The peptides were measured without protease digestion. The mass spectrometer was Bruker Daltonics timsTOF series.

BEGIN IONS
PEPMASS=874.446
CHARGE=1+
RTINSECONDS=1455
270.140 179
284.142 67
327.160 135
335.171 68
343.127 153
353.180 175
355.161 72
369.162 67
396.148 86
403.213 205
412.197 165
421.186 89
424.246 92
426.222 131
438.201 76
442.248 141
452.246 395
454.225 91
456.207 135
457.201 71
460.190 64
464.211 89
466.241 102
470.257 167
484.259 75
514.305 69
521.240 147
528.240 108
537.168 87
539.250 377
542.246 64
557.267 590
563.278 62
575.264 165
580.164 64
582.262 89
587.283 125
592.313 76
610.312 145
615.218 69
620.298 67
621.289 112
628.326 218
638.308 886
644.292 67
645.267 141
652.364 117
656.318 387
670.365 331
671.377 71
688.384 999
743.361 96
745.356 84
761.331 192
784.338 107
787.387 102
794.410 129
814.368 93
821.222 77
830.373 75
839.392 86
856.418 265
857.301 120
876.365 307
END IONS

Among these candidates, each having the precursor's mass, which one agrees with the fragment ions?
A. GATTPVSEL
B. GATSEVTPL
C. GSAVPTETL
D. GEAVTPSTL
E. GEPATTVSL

Answer: E
Count the b and y ions that match: 1 for A, 1 for B, 1 for C, 2 for D and 6 for E.

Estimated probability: 99%
Peak identities: PAT internal at 270.140, a4 at 327.160, b4 at 355.161, b5-18 at 438.201, b5 at 456.207, PATTV internal at 470.257, b6-18 at 539.250, b6 at 557.267, a7 at 628.326, b7-18 at 638.308, b7 at 656.318, y7-18 at 670.365, y7-18 isotope at 671.377, y7 at 688.384, b8 at 743.361, p-18 at 856.418